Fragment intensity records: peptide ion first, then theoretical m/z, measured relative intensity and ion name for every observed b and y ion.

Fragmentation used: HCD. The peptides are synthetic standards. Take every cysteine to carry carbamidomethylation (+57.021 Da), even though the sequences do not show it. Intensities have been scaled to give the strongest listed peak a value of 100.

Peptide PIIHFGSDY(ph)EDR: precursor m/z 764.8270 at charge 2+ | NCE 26
• 175.1190 (rel. int. 28) y1
• 211.1441 (rel. int. 47) b2
• 290.1459 (rel. int. 16) y2
• 324.2282 (rel. int. 18) b3
• 461.2871 (rel. int. 33) b4
• 603.2166 (rel. int. 100) y9^2
• 608.3555 (rel. int. 31) b5
• 659.7586 (rel. int. 86) y10^2
• 662.2181 (rel. int. 17) y4
• 665.3770 (rel. int. 5) b6
• 716.3007 (rel. int. 26) y11^2
• 864.2771 (rel. int. 10) y6
• 867.4359 (rel. int. 5) b8
• 921.2986 (rel. int. 84) y7
• 1068.3669 (rel. int. 90) y8
• 1205.4259 (rel. int. 57) y9
• 1239.5082 (rel. int. 12) b10
• 1318.5100 (rel. int. 6) y10
• 1354.5352 (rel. int. 14) b11

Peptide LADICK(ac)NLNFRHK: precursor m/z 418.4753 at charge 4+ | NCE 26
• 147.1128 (rel. int. 13) y1
• 185.1284 (rel. int. 24) b2
• 272.1609 (rel. int. 2) y6^3
• 284.1717 (rel. int. 7) y2
• 300.1554 (rel. int. 96) b3
• 351.1957 (rel. int. 12) y5^2
• 366.8771 (rel. int. 6) y8^3
• 407.7378 (rel. int. 33) y6^2
• 413.2395 (rel. int. 34) b4
• 420.2206 (rel. int. 13) y9^3
• 440.2728 (rel. int. 6) y3
• 457.9153 (rel. int. 13) y10^3
• 464.7592 (rel. int. 84) y7^2
• 485.7549 (rel. int. 6) b8^2
• 542.7764 (rel. int. 3) b9^2
• 549.8120 (rel. int. 89) y8^2
• 573.2701 (rel. int. 10) b5
• 587.3412 (rel. int. 17) y4
• 629.8273 (rel. int. 100) y9^2
• 686.3693 (rel. int. 30) y10^2
• 701.3842 (rel. int. 33) y5
• 743.8828 (rel. int. 14) y11^2
• 814.4683 (rel. int. 7) y6
• 928.5112 (rel. int. 10) y7
• 970.5026 (rel. int. 3) b8

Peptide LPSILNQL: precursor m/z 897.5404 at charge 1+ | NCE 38
• 211.1441 (rel. int. 22) b2
• 260.1605 (rel. int. 4) y2
• 298.1761 (rel. int. 100) b3
• 374.2034 (rel. int. 3) y3
• 411.2602 (rel. int. 32) b4
• 524.3442 (rel. int. 5) b5
• 638.3872 (rel. int. 3) b6

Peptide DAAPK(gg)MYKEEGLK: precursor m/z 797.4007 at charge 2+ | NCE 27
• 147.1128 (rel. int. 3) y1
• 187.0713 (rel. int. 9) b2
• 258.1085 (rel. int. 3) b3
• 317.2183 (rel. int. 3) y3
• 446.2609 (rel. int. 2) y4
• 575.3035 (rel. int. 2) y5
• 620.3237 (rel. int. 2) y9^2
• 668.8501 (rel. int. 100) y10^2
• 703.3985 (rel. int. 3) y6
• 704.3687 (rel. int. 26) y11^2
• 728.3396 (rel. int. 1) b6
• 739.8872 (rel. int. 5) y12^2
• 866.4618 (rel. int. 4) y7
• 891.4029 (rel. int. 2) b7
• 997.5023 (rel. int. 7) y8
• 1148.5405 (rel. int. 1) b9
• 1239.6401 (rel. int. 2) y9
• 1277.5830 (rel. int. 2) b10
• 1336.6930 (rel. int. 13) y10
• 1407.7301 (rel. int. 1) y11
• 1447.6886 (rel. int. 2) b12

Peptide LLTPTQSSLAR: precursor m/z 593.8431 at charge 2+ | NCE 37
• 175.1190 (rel. int. 13) y1
• 227.1754 (rel. int. 49) b2
• 246.1561 (rel. int. 5) y2
• 328.2231 (rel. int. 7) b3
• 359.2401 (rel. int. 3) y3
• 381.7089 (rel. int. 1) y7^2
• 430.2352 (rel. int. 25) y8^2
• 446.2722 (rel. int. 8) y4
• 480.7591 (rel. int. 6) y9^2
• 533.3042 (rel. int. 31) y5
• 661.3628 (rel. int. 32) y6
• 762.4105 (rel. int. 41) y7
• 859.4632 (rel. int. 100) y8
• 960.5109 (rel. int. 31) y9
• 1073.5950 (rel. int. 3) y10

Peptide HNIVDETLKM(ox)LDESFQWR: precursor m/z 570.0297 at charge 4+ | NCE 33
• 175.1190 (rel. int. 25) y1
• 232.6344 (rel. int. 3) b4^2
• 245.1321 (rel. int. 3) y3^2
• 252.1091 (rel. int. 35) b2
• 318.6663 (rel. int. 9) y4^2
• 361.1983 (rel. int. 56) y2
• 365.1932 (rel. int. 49) b3
• 405.1931 (rel. int. 4) b7^2
• 464.2616 (rel. int. 27) b4
• 489.2568 (rel. int. 100) y3
• 579.2885 (rel. int. 39) b5
• 599.3002 (rel. int. 11) b10^2
• 636.3253 (rel. int. 73) y4
• 655.8423 (rel. int. 10) b11^2
• 678.3243 (rel. int. 6) y10^2
• 708.3311 (rel. int. 25) b6
• 713.3558 (rel. int. 28) b12^2
• 723.3573 (rel. int. 58) y5
• 734.8663 (rel. int. 3) y11^2
• 777.8771 (rel. int. 5) b13^2
• 785.3901 (rel. int. 4) y12^2
• 809.3788 (rel. int. 14) b7
• 821.3931 (rel. int. 4) b14^2
• 852.3999 (rel. int. 23) y6
• 922.4629 (rel. int. 19) b8
• 967.4268 (rel. int. 4) y7
• 1050.5579 (rel. int. 11) b9
• 1080.5109 (rel. int. 2) y8